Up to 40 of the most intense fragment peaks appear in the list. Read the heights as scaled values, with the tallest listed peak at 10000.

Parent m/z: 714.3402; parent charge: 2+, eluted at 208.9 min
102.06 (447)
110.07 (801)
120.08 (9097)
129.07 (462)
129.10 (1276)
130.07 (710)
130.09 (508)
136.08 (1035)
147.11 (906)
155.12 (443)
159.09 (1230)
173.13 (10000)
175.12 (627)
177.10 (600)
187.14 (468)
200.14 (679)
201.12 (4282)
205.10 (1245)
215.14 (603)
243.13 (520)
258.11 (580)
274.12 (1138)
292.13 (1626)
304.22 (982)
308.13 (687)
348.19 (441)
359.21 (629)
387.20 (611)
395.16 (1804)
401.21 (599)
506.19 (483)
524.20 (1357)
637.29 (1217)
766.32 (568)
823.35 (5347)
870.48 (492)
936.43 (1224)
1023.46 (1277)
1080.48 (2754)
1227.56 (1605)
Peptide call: SLFGSIGEIESC[Carboxymethyl]K [high, 99%]
Modified residues: carboxymethylation on C12 | Chemical formula: C61H98N14O23S | Stretches of unproven order: S1-L2
Matched peaks: immonium E (102.06); immonium F (120.08); y1-H2O+ (129.10); y1-NH3+ (130.09); y1+ (147.11); a2+ (173.13); internal-FG-CO (177.10); b2+ (201.12); internal-FG (205.10); internal-EI-CO (215.14); internal-EI (243.13); internal-FGS-H2O (274.12); internal-FGS (292.13); y2+ (308.13); b3+ (348.19); b4-H2O+ (387.20); y3+ (395.16); y4-H2O+ (506.19); y4+ (524.20); y5+ (637.29); y6+ (766.32); y7+ (823.35); y8+ (936.43); y9+ (1023.46); y10+ (1080.48); y11+ (1227.56)

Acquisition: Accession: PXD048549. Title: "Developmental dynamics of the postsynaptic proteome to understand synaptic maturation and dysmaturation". The study covers Callithrix jacchus and Mus musculus. Sample details: health: normal; time: adult; extract: postsynaptic density fraction. The digest was prepared with trypsin. Setup: Q Exactive HF-X, HCD.